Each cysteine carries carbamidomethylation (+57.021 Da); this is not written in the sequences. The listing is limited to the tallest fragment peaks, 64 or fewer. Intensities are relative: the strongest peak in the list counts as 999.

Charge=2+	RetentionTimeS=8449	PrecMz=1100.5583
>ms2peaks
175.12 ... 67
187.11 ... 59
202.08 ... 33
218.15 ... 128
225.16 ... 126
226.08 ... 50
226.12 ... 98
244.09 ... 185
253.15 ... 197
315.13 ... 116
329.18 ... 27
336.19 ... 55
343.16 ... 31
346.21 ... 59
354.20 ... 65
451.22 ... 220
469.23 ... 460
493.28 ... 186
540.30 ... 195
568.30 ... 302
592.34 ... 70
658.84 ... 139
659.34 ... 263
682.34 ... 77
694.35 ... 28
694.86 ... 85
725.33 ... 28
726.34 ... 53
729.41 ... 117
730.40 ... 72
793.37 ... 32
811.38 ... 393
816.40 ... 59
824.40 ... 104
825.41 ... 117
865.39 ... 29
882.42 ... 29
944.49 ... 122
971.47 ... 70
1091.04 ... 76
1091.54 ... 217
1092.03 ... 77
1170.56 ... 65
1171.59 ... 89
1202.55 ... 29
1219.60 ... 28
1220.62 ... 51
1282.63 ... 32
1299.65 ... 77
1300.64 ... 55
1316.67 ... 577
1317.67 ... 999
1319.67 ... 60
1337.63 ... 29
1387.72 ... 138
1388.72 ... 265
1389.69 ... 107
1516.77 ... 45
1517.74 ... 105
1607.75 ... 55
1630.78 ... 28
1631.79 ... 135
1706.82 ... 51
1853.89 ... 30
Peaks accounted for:
218.15	y2 +AK
346.21	y3 +Q
493.28	y4 +F
592.34	y5 +V
729.41	y6 +H
944.49	y8 +SQ
1091.54	y9 +F
1219.60	y10 +Q
1316.67	y11 +P
658.84	y11 2+
1387.72	y12 +A
694.35	y12 2+
1516.77	y13 +E
1630.78	y14 +N
329.18	y3-NH3
1299.65	y11-NH3
1092.03	p-NH3 2+
315.13	internal NEA
343.16	internal VNE
725.33	internal PQFSQH
Potential peptides:
1) (ac)-IVTDVNEAPQFSQHVFQAK	99%
Bond coverage: 12 of 18 | Protein match: Cadherin-17 (CDH17, Q12864) | Order not shown by the fragments: I1-V5, S12-Q13, A18-K19

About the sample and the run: Taxon: Homo sapiens. Sample conditions: material: colon mucosal biopsy (sigmoid colon); clinical group: healthy; treatment: formalin-fixed paraffin-embedded; time: 30 min at room temperature before stabilization; method: label-free nanoLC-MS/MS, Q Exactive Plus, positive HCD. Dissociation method: HCD.